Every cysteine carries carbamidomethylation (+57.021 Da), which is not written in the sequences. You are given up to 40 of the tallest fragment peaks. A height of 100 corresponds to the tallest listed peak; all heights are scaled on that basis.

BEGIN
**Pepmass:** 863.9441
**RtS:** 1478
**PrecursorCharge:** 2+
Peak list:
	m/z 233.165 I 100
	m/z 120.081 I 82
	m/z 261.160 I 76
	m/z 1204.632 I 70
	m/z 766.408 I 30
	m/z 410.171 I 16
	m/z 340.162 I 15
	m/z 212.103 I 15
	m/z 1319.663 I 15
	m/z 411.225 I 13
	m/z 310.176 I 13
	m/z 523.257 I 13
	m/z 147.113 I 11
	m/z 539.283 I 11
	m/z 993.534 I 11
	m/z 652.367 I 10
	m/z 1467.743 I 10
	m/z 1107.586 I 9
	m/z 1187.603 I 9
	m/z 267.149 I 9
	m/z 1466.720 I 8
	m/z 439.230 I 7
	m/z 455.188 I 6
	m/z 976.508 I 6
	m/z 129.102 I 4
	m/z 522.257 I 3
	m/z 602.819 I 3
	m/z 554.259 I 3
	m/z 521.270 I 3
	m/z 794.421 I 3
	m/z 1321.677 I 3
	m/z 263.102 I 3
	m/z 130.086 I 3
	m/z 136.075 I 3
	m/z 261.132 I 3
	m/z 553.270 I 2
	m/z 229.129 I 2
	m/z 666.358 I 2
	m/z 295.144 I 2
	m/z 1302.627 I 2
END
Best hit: LFFDPNQVNLQTYK (prob. 99%)
Precursor mass error: +0.6 ppm; Intensity explained: 96%; Organism: Helicobacter pylori; Observed mass: 1725.874 Da; Stretches of unproven order: L1-F2, Q7-V8
Assignments: {"120.08": "immonium F", "129.10": "y1-18", "130.09": "y1-17", "136.08": "immonium Y", "147.11": "y1", "212.10": "int. PN", "233.17": "a2", "261.16": "b2", "263.10": "int. FD", "267.15": "int. FF-28", "295.14": "int. FF", "310.18": "y2", "340.16": "int. PNQ", "410.17": "int. FFD", "411.23": "y3", "439.23": "int. PNQV", "455.19": "int. DPNQ", "521.27": "y4-18", "522.26": "y4-17", "523.26": "b4", "539.28": "y4", "553.27": "int. PNQVN", "602.82": "y10(2+)", "652.37": "y5", "666.36": "int. PNQVNL", "766.41": "y6", "976.51": "y8-17", "993.53": "y8", "1107.59": "y9", "1187.60": "y10-17", "1204.63": "y10", "1302.63": "y11-17", "1319.66": "y11", "1466.72": "y12"}

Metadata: Sample details: organism: Helicobacter pylori. enzyme=trypsin.